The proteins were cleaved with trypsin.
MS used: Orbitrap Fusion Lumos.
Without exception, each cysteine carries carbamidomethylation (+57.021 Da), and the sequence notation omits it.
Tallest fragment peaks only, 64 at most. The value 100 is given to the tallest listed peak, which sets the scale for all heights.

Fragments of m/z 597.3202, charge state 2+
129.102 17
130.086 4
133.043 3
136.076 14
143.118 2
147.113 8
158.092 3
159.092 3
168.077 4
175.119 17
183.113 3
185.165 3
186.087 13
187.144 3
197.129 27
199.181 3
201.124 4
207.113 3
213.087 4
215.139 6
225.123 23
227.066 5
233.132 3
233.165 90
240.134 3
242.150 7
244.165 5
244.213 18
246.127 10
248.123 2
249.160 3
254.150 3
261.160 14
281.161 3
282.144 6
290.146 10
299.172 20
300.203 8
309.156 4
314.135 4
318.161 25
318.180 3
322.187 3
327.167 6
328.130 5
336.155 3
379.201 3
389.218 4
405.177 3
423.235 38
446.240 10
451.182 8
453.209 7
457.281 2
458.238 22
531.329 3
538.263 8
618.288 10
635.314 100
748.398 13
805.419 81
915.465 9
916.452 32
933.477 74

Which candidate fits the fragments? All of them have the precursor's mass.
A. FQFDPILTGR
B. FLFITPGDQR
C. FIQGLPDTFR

The answer is C. Count of matched b and y ions: 1 for A, 3 for B and 12 for C.

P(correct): 0.99
Assignments: y1 +R at 175.119, y2 +F at 322.187, y3 +T at 423.235, y4 +D at 538.263, y5 +P at 635.314, y5++ at 318.161, y6 +L at 748.398, y7 +G at 805.419, y8 +Q at 933.477, b2 +FI at 261.160, b3 +Q at 389.218, b4 +G at 446.240, y1-NH3 at 158.092, y5-NH3 at 618.288, y5-H2O++ at 309.156, y8-H2O at 915.465, y8-NH3 at 916.452, y8-H2O++ at 458.238, a2 at 233.165, internal QG at 186.087, internal PD at 213.087, internal IQ at 242.150, internal IQG at 299.172, internal PDT at 314.135